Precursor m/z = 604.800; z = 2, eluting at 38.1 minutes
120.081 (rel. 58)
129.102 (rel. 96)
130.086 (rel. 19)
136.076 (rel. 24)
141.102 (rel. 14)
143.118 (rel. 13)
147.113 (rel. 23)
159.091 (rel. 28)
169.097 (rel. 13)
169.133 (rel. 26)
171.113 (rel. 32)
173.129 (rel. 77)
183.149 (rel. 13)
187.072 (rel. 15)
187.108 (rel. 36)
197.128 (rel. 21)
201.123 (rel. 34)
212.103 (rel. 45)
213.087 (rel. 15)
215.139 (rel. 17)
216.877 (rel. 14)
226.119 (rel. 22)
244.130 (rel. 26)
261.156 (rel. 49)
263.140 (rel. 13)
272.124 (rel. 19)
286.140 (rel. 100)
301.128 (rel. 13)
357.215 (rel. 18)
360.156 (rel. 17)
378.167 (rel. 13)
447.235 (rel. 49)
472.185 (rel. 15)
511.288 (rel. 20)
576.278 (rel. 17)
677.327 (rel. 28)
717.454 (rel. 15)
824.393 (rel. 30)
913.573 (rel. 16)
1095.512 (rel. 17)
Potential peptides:
  IGDVFTEWNK (confidence 99%)
Formula: C56H81N13O17 | Share of listed intensity explained: 57% | Backbone bonds with an ion: 9 of 9 | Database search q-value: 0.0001 | Measured neutral mass: 1207.585 Da | Peptide ends: one end was not made by the enzyme
Peak labels: 147.11 = y1 | 261.16 = y2 | 447.24 = y3 | 576.28 = y4 | 677.33 = y5 | 824.39 = y6 | 1095.51 = y9 | 171.11 = b2 | 286.14 = b3 | 129.10 = y1-H2O | 130.09 = y1-NH3 | 244.13 = y2-NH3 | 143.12 = a2 | 272.12 = internal GDV | 301.13 = internal WN | 360.16 = internal FTE-H2O | 378.17 = internal FTE | 120.08 = imm F | 159.09 = imm W

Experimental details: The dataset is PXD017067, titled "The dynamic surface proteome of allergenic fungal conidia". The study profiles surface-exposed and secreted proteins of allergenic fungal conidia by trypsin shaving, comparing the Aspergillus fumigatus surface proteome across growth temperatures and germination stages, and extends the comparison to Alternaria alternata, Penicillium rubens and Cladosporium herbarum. The protein sample was treated with trypsin for digestion. Run on Q Exactive.